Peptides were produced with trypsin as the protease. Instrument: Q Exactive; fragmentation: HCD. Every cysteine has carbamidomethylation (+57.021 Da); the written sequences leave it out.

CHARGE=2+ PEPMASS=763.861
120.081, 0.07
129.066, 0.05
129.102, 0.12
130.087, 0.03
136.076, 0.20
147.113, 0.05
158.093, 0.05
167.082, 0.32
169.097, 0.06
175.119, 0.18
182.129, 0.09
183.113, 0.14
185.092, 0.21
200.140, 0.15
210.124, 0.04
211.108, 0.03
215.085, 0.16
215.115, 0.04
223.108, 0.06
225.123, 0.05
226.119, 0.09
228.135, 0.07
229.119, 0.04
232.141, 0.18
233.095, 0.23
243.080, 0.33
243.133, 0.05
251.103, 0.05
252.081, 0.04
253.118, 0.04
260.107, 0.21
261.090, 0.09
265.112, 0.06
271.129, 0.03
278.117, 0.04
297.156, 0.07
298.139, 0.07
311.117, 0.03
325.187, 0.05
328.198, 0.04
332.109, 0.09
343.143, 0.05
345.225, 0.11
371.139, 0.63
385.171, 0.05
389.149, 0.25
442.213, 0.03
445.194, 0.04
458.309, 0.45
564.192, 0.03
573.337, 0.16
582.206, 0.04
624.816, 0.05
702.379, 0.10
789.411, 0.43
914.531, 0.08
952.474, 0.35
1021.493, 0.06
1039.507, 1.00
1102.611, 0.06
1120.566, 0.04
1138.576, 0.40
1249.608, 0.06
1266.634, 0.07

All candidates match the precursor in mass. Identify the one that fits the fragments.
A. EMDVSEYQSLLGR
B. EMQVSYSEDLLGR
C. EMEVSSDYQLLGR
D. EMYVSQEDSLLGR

(B)
b and y ions matched to peaks: 6 for A, 13 for B, 6 for C and 7 for D.

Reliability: high, 99%
Fragment ions: Y immonium = 136.076, y1-NH3 = 158.093, y1 = 175.119, int. QV-CO = 200.140, y2-NH3 = 215.115, int. SY-CO = 223.108, int. QV = 228.135, int. DL = 229.119, y2 = 232.141, a2 = 233.095, b2-H2O = 243.080, int. SY = 251.103, int. MQ = 260.107, b2 = 261.090, y3-NH3 = 328.198, int. SED = 332.109, y3 = 345.225, b3-H2O = 371.139, b3 = 389.149, int. SEDL = 445.194, y4 = 458.309, y5 = 573.337, y11-H2O^2 = 624.816, y6 = 702.379, y7 = 789.411, y8 = 952.474, y9-H2O = 1021.493, y9 = 1039.507, y10-H2O = 1120.566, y10 = 1138.576, y11-NH3 = 1249.608, y11 = 1266.634